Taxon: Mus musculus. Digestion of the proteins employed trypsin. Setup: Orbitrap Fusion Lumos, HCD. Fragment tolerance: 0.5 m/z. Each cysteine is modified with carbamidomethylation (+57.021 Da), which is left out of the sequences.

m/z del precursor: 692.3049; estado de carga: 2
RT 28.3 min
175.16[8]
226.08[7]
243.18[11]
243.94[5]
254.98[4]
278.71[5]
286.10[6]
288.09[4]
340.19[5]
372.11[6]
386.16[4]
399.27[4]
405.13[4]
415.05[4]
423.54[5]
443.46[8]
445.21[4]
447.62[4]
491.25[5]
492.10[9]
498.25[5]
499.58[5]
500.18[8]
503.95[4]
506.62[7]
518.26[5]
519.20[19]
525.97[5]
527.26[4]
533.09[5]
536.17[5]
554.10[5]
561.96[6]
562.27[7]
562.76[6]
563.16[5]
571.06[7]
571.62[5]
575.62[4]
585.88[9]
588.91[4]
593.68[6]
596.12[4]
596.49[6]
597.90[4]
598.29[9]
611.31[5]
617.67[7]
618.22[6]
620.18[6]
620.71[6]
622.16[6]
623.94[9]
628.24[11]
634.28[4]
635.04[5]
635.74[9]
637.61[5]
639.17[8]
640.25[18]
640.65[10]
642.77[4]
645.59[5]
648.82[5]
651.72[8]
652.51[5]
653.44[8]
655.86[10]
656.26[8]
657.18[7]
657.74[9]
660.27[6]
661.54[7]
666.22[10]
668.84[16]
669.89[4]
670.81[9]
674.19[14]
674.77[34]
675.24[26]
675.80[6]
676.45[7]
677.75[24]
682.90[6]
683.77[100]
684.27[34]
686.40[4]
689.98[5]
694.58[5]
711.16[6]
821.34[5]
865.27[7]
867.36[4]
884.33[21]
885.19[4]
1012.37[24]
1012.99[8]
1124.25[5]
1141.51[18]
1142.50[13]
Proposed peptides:
- NQEQNNHNTER (confident, 99%)
Formula: C52H82N22O23; Precursor mass error: +2.1 ppm; Bond coverage: 8 of 10; From protein: Endothelin-1 receptor (Ednra, Q61614); Taxon: Mus musculus
Labelled peaks:
mz,ion
175.16,y1
226.08,b2-17
243.18,b2
286.10,y2-18
372.11,b3
405.13,y3
500.18,b4
519.20,y4
635.74,y10(2+)
656.26,y5
684.27,precursor-17(2+)
711.16,b6-17
865.27,b7
867.36,y7-17
884.33,y7
885.19,y7+i
1012.37,y8
1141.51,y9
1142.50,y9+i